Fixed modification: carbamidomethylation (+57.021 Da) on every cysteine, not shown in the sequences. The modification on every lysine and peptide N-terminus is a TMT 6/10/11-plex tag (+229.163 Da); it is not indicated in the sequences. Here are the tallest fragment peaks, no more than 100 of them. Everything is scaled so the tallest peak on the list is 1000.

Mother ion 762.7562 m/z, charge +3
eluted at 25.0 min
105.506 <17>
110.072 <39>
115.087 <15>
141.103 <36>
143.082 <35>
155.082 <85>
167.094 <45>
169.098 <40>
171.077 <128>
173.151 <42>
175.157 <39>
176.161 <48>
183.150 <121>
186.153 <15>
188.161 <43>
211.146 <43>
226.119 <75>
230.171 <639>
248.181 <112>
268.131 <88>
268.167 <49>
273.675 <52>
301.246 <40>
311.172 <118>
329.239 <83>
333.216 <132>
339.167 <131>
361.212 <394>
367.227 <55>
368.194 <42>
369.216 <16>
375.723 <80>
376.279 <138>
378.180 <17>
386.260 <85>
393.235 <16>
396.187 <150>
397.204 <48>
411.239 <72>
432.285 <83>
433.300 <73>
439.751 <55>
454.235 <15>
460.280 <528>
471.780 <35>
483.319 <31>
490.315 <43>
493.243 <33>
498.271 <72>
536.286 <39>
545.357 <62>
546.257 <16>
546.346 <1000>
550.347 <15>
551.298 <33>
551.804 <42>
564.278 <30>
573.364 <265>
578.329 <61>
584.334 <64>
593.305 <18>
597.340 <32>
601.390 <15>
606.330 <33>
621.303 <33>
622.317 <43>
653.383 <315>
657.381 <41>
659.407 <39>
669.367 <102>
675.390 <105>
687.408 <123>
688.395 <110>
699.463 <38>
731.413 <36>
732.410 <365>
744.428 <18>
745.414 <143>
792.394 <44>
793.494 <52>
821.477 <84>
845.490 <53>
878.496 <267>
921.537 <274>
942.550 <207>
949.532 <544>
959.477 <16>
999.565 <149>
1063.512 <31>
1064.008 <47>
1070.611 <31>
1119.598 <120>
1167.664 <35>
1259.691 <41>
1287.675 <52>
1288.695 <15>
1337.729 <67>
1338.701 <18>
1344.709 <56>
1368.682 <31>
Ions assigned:
141.103  int(PA-CO)
143.082  int(P(+15.99)G-CO)
155.082  int(GP)
169.098  int(PA)
171.077  int(P(+15.99)G)
183.150  int(PL-CO)
211.146  int(PL)
226.119  int(GPA)
230.171  tag ion
268.131  int(GPP(+15.99))
268.167  int(GPL)
273.675  y3++
301.246  a1+
329.239  b1+
339.167  int(P(+15.99)GPA)
376.279  y1+
386.260  b2+
396.187  int(P(+15.99)GPAG)
433.300  y2+
471.780  y7++
483.319  b3+
493.243  int(PP(+15.99)GPAG)
546.346  y3+
584.334  y10++
653.383  b5+
657.381  y4-H2O+
669.367  y12++
675.390  y4+
732.410  y5+
821.477  b7+
845.490  y6+
878.496  b8+
921.537  a9+
942.550  y7+
949.532  b9+
999.565  y8+
1070.611  y9+
1119.598  b11+
1167.664  y10+
1259.691  a13+
1287.675  b13+
1337.729  y12+
1344.709  b14+
Hits:
#1 VGPP(+15.99)GPAGAP(+15.99)GPAGPLGEP(+15.99)GK [0.70]
#2 something unlisted [0.30]

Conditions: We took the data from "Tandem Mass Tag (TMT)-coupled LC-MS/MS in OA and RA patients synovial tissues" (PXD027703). The biological source of the sample is Homo sapiens. Recorded for this sample: run type: fraction series; material: synovial tissue; mixed groups: rheumatoid arthritis pools and osteoarthritis pools; extract: high pH reversed-phase peptide fraction. Protein cleavage by trypsin. Spectra were recorded on Q Exactive using HCD fragmentation.